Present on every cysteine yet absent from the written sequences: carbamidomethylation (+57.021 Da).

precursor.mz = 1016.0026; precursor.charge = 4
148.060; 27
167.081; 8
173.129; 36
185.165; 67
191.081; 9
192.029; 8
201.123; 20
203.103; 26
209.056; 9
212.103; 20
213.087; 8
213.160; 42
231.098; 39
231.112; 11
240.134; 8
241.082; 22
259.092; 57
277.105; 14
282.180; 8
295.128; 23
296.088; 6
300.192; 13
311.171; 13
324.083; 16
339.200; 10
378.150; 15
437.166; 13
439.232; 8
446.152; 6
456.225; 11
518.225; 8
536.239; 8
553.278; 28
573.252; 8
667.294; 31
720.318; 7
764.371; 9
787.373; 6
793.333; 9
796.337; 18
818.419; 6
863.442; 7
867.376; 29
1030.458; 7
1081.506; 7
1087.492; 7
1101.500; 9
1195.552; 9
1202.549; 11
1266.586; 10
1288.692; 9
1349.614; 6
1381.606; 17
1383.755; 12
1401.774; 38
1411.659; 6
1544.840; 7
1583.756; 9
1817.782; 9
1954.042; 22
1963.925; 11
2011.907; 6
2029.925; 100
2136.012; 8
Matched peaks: no ion series assigned
First choice: none found
Measured neutral mass: 4059.981 Da

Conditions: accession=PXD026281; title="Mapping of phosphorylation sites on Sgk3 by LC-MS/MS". The sample analysed here came from Homo sapiens. Conditions of this sample: strain: HEK 293T cells (expression host); material: purified recombinant Sgk3 protein; extract: GluC digest. Digestion was done with Glu-C. Measured on Q Exactive. Where isotope peaks gave a fragment's charge, it was converted to its singly charged m/z.